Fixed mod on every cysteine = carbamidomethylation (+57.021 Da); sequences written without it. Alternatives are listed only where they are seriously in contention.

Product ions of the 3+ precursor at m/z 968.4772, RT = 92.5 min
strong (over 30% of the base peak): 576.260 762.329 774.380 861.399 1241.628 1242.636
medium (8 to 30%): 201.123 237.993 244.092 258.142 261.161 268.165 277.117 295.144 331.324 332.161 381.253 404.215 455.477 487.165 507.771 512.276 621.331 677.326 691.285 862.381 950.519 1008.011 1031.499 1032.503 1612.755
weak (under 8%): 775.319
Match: FENELGAQPPLGFFDPLGLVADGDQEK (90%)
Modifications: none
Calculated monoisotopic mass: 2902.4025 Da
Precursor error: +2.5 ppm
Intensity explained: 65%
Cleavages seen: 9 of 26
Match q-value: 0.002
Assigned peaks: y7 762.329, y5 576.260, y12 13C 1242.636, y12 1241.628, y8 861.399, int(EN) 244.092, y10 13C 1032.503, y19++ 1008.011, y10 1031.499, int(PLG) 268.165, y3 404.215, y6 691.285, b2 277.117, y12++ 621.331, int(PLGFFD) 677.326, int(FF) 295.144, y2-H2O 258.142

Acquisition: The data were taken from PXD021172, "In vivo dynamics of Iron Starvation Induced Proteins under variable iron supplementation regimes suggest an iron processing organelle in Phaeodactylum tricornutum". The sample comes from Phaeodactylum tricornutum. Conditions of this sample: material: cells. The sample was digested using trypsin. What were the spectra measured on? Q Exactive Plus.